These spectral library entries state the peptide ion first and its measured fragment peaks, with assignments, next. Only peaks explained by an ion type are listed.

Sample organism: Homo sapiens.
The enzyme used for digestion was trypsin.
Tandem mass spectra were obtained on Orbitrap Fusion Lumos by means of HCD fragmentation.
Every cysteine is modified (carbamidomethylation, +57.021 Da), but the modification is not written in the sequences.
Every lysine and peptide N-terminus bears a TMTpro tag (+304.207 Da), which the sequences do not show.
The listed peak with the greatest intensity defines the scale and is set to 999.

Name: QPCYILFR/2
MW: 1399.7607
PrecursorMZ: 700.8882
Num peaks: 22
120.081 93 immonium F
136.076 138 immonium Y
158.093 55 y1-17
175.119 364 y1
305.161 113 y2-17
305.215 169 tag ion
405.279 186 a1
421.154 219 int(PCY)
433.274 656 b1
435.272 76 y3
534.238 214 int(PCYI)
647.322 123 int(PCYIL)
690.356 113 b3
692.375 103 p-17(2+)
711.418 61 y5
794.392 55 int(PCYILF)
825.426 56 a4
853.420 262 b4
951.477 90 y7-17
966.504 192 b5
968.502 999 y7
1079.587 112 b6
P(correct): 0.98

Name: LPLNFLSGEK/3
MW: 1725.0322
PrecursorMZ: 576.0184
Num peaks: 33
120.081 619 immonium F
145.061 16 int(SG)
173.129 12 int(LS-28)
201.123 22 int(LS)
233.165 31 int(FL-28)
234.124 42 int(NF-28)
261.160 13 int(FL)
262.119 14 int(NF)
281.680 27 y2-18(2+)
305.215 46 tag ion
325.188 123 int(PLN)
330.182 12 int(FLS-18)
348.192 12 int(FLS)
390.304 45 a1
418.300 706 b1
451.321 273 y1
472.256 12 int(PLNF)
515.352 19 b2
562.353 22 y2-18
580.364 118 y2
600.442 26 a3
619.375 15 y3-18
628.437 299 b3
637.386 338 y3
706.407 50 y4-18
714.485 48 a4
724.417 657 y4
742.479 999 b4
819.492 18 y5-18
837.502 78 y5
861.553 62 a5
889.548 288 b5
1002.632 16 b6
P(correct): 0.99

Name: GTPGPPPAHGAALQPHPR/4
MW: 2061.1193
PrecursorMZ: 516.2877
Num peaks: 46
110.072 149 immonium H
155.082 75 int(PG)
175.120 45 y1
195.113 34 int(PP)
209.104 31 int(AH)
235.120 66 int(PH)
253.646 93 y4(2+)
255.146 59 y2-17
266.151 39 int(PPA)
272.173 220 y2
306.157 37 int(PAH)
337.163 32 int(AHGA)
362.238 152 b1
403.210 45 int(PPAH)
409.232 57 y3
435.291 112 a2
445.275 129 b2-18
450.248 48 y13(3+)
463.286 718 b2
482.599 32 y14(3+)
505.254 33 int(PAHGAA)
506.285 646 y4
542.296 205 y10(2+)
558.812 35 b9(2+)
577.815 41 y11(2+)
587.323 53 b10(2+)
589.366 57 a4
599.350 38 b4-18
617.361 999 b4
622.842 118 b11(2+)
626.342 203 y12(2+)
634.345 96 y5
658.361 202 b12(2+)
666.357 74 y13-17(2+)
674.868 749 y13(2+)
714.902 46 b13(2+)
723.396 131 y14(2+)
747.429 75 y6
751.906 94 y15(2+)
818.466 99 y7
889.504 84 y8
946.525 331 y9
1083.584 86 y10
1154.621 53 y11
1251.675 118 y12
1348.727 62 y13
P(correct): 0.99

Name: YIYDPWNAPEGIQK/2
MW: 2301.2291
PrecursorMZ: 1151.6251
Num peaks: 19
305.215 218 tag ion
440.282 101 a1
451.320 298 y1
468.278 399 b1
579.379 229 y2
581.362 323 b2
744.424 214 b3
749.483 186 y4
859.453 999 b4
975.580 710 y6
1046.617 140 y7
1142.582 85 b6
1160.662 90 y8
1161.662 103 y8 isotope
1256.617 119 b7
1257.630 135 b7 isotope
1327.663 184 b8
1443.790 285 y10
1444.798 317 y10 isotope
P(correct): 0.99